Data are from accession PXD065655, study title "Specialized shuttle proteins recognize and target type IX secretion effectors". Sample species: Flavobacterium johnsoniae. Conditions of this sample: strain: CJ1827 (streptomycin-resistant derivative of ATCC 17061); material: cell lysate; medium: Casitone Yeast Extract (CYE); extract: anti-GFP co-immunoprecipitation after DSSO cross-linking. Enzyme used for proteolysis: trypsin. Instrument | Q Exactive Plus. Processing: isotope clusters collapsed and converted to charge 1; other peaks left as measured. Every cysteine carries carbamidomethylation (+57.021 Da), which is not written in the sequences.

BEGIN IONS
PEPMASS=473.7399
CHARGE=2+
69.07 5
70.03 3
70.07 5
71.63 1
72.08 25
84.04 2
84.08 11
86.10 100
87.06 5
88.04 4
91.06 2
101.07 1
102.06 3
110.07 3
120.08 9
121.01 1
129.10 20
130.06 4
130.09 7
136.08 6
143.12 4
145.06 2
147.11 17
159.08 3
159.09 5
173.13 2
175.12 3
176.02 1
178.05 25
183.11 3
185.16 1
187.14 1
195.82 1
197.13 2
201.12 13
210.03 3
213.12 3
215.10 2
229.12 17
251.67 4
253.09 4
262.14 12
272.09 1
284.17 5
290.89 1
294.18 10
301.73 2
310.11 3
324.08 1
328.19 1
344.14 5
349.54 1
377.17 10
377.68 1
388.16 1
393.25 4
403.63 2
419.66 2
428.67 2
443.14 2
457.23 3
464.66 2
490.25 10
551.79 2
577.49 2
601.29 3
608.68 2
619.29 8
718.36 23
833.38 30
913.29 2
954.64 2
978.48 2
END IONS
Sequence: IDVELDDK (prob. 0.99)
Explained intensity: 66%
Backbone bonds with an ion: 7 of 7
Source protein: Peptidase M1 membrane alanine aminopeptidase domain-containing protein (SAMN05444388_101130, A0A1M5FVS1)
Measured neutral mass: 945.465 Da
Order not shown by the fragments: none
Explained peaks: 72.08 [V immonium]; 84.04 [E-H2O immonium]; 84.08 [K-NH3 immonium]; 86.10 [L/I immonium]; 88.04 [D immonium]; 102.06 [E immonium]; 129.10 [y1-H2O]; 130.09 [y1-NH3]; 147.11 [y1]; 201.12 [a2]; 215.10 [internal DV]; 229.12 [b2]; 262.14 [y2]; 328.19 [b3]; 344.14 [internal DVE]; 377.17 [y3]; 457.23 [b4]; 490.25 [y4]; 601.29 [y5-H2O]; 619.29 [y5]; 718.36 [y6]; 833.38 [y7]